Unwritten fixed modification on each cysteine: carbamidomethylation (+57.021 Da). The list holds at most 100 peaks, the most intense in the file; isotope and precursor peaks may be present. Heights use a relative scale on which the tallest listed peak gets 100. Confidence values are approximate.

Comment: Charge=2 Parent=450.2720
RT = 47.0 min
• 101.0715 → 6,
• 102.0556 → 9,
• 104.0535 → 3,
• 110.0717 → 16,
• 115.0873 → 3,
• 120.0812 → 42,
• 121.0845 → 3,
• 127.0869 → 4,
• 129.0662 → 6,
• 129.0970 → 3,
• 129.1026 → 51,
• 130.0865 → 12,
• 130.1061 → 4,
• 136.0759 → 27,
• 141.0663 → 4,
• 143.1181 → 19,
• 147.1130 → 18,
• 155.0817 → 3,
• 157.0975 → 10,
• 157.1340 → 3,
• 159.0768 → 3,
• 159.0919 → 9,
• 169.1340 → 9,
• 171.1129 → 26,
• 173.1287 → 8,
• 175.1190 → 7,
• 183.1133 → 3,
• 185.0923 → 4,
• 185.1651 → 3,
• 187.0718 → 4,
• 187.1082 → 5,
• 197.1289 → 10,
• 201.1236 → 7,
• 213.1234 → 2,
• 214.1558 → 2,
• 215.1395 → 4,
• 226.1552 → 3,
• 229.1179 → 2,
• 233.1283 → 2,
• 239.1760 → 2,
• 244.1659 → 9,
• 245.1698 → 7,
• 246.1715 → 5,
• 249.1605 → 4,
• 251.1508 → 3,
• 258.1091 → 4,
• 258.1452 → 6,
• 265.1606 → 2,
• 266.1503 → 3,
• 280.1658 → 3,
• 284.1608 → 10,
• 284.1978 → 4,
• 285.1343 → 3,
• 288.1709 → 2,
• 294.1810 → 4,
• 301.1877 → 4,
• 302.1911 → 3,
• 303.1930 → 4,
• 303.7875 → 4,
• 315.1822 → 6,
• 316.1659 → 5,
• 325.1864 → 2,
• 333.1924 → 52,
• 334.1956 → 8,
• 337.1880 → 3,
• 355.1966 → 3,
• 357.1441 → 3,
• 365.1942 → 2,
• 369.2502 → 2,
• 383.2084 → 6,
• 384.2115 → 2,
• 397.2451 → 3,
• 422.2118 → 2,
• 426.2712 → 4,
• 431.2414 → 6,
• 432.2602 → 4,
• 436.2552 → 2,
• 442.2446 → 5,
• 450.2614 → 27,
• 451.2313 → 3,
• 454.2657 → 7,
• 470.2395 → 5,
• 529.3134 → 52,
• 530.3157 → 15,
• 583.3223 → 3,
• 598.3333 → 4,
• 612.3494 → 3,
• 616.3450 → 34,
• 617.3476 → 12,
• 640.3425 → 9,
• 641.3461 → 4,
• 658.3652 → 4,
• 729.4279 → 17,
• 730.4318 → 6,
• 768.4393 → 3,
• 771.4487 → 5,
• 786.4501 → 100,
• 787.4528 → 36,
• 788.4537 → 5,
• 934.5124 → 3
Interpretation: IGLSPVWK
Estimated probability: 99%
Formula: C44H70N10O10; Theoretical neutral mass: 898.5276 Da; Precursor mass error: +2.0 ppm; Bond coverage: 7 of 7; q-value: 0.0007; Protein match: V-type proton ATPase subunit C (LOC116298391, A0A6P8I469); Position in protein: 27-34; Termini: one end was not made by the enzyme; Residues whose order the peaks leave open: none
Fragment matches:
786.4501  y7
529.3134  y4
333.1924  y2
129.1026  y1-H2O
787.4528  y7 isotope
616.3450  y5
171.1129  b2
143.1181  a2
147.1130  y1
729.4279  y6
530.3157  y4 isotope
617.3476  y5 isotope
130.0865  y1-NH3
157.0975  int. SP-CO
284.1608  int. SPV
197.1289  int. PV
159.0919  imm. W
169.1340  int. PV-CO
334.1956  y2 isotope
173.1287  int. LS-CO
201.1236  int. LS
383.2084  int. PVW
258.1452  int. GLS
730.4318  y6 isotope
315.1822  y2-H2O
470.2395  int. SPVW
788.4537  y7 2nd isotope
316.1659  y2-NH3
185.0923  int. SP
130.1061  y1-H2O isotope
432.2602  y3
598.3333  y5-H2O
284.1978  b3
768.4393  y7-H2O
183.1133  int. LS-H2O
266.1503  int. SPV-H2O
397.2451  int. LSPV
355.1966  int. GLSP
384.2115  int. PVW isotope
265.1606  y4++

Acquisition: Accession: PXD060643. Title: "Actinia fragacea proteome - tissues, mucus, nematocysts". Sample from Actinia fragacea. Sample details: extract: SDT buffer protein extract, trypsin digest. Peptides were generated by digestion with trypsin. The instrument was Q Exactive HF, and the fragmentation method was HCD.